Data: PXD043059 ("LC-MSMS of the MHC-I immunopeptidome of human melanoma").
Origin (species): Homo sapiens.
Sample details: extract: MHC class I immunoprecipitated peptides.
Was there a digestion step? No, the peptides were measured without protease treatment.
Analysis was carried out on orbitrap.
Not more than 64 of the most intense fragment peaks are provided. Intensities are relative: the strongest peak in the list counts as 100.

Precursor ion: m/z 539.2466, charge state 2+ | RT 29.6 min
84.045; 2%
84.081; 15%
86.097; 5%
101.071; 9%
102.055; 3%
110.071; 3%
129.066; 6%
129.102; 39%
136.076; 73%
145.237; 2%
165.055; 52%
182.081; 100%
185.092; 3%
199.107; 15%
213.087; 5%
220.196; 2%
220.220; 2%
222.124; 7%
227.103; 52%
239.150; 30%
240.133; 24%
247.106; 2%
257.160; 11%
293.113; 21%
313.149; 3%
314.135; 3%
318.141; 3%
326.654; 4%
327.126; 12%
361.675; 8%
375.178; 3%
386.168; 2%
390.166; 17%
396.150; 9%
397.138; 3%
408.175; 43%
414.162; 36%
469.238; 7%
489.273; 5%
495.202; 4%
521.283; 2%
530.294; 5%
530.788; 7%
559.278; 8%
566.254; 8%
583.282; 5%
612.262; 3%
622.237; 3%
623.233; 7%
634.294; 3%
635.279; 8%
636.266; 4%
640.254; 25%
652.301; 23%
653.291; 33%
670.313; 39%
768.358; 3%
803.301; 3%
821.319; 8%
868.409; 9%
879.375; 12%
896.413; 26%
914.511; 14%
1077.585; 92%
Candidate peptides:
1. KQPDNSPEY: 99%
Molecular formula: C46H68N12O18; Error: +1.1 ppm; Matched intensity: 68%; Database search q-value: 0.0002; Measured neutral mass: 1076.479 Da; Order taken from the database: K1-Q2, P3-D4, P7-E8
Explained peaks:
mz,ion
182.081,y1 +Y
408.175,y3 +PE
495.202,y4 +S
821.319,y7 +PDN
257.160,b2 +KQ
469.238,b4 +PD
583.282,b5 +N
670.313,b6 +S
896.413,b8 +PE
293.113,y2-H2O
390.166,y3-H2O
239.150,b2-H2O
240.133,b2-NH3
566.254,b5-NH3
652.301,b6-H2O
653.291,b6-NH3
326.654,b6-H2O++
375.178,b7-H2O++
879.375,b8-NH3
868.409,a8
185.092,int(SP)
199.107,int(PE-CO)
213.087,int(PD)
227.103,int(PE)
314.135,int(SPE)
327.126,int(PDN)
414.162,int(PDNS)
640.254,int(PDNSPE)
84.045,Imm-E-H2O
84.081,Imm-K-NH3
101.071,Imm-Q
102.055,Imm-E
136.076,Imm-Y